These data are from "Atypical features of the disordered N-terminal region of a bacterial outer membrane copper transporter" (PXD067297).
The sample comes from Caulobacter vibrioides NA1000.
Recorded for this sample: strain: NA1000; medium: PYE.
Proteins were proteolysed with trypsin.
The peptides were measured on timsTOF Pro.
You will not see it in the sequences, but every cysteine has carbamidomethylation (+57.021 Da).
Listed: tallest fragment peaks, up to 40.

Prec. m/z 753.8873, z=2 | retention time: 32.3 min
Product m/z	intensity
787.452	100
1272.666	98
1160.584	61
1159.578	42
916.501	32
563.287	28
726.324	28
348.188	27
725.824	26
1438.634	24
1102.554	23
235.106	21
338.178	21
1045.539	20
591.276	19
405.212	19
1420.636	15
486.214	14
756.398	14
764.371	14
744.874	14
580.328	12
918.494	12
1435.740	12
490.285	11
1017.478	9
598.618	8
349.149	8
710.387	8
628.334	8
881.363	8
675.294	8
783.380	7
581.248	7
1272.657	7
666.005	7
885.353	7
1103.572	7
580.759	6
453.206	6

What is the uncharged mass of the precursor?
1505.760 Da; that is (m/z − 1.00728) times 2.

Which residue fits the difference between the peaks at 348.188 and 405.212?
Subtraction gives 57.024, which matches the residue mass of glycine (G) (57.021).

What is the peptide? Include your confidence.
* AYLGGEEPSIETIK [firm]

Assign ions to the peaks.
490.285,y4
787.452,y7 +PSI
916.501,y8 +E
1045.539,y9 +E
1102.554,y10 +G
1159.578,y11 +G
1272.666,y12 +L
1435.740,y13 +Y
235.106,b2 +AY
348.188,b3 +L
405.212,b4 +G
591.276,b6 +GE
1017.478,b10
628.334,y12-NH3 2+
744.874,parent-H2O 2+
1160.584,y11 isotope